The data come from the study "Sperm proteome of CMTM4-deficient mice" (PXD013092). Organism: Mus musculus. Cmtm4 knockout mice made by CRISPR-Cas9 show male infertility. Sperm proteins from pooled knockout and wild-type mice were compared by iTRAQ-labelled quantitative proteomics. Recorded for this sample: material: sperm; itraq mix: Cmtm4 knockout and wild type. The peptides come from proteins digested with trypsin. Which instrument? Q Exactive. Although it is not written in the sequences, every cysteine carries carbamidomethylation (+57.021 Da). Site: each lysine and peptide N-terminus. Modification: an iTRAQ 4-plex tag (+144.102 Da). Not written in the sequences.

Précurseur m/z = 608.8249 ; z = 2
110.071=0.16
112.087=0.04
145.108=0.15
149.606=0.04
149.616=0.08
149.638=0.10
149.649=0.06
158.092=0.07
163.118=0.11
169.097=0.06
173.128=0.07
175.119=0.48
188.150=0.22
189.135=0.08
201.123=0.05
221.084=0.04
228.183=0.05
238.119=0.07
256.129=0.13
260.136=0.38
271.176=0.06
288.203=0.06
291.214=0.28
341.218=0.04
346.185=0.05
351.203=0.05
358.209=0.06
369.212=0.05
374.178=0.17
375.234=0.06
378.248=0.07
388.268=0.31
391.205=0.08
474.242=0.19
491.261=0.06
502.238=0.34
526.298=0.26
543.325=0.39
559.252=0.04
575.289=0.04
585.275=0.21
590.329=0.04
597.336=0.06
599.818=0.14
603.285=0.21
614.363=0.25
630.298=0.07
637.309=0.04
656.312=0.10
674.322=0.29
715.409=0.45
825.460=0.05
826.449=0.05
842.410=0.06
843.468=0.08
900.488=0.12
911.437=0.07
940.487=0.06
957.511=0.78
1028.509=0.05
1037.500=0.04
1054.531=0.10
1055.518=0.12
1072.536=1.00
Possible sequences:
* DGGQTAPASIR (confident, 99%)
Elemental formula: C47[13C]3H85N16[15N]O18 | Mass error: +1.9 ppm | Bond coverage: 9 of 10 | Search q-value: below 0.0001 | From protein: Gelsolin (Gsn, P13020)
Assignments: 112.087 -> imm(R-NH3); 145.108 -> cleaved tag; 158.092 -> y1-NH3; 169.097 -> int. AP; 173.128 -> int. SI-CO; 175.119 -> y1; 201.123 -> int. SI; 238.119 -> int. PAS-H2O; 256.129 -> int. PAS; 260.136 -> b1; 271.176 -> y2-NH3; 288.203 -> y2; 346.185 -> a3; 358.209 -> y7 2+; 369.212 -> int. PASI; 374.178 -> b3; 375.234 -> y3; 474.242 -> a4; 502.238 -> b4; 526.298 -> y5-NH3; 543.325 -> y5; 575.289 -> a5; 585.275 -> b5-H2O; 597.336 -> y6-NH3; 599.818 -> prec-H2O 2+; 603.285 -> b5; 614.363 -> y6; 656.312 -> b6-H2O; 674.322 -> b6; 715.409 -> y7; 825.460 -> y8-H2O; 826.449 -> y8-NH3; 842.410 -> b8; 843.468 -> y8; 900.488 -> y9; 911.437 -> b9-H2O; 940.487 -> y10-NH3; 957.511 -> y10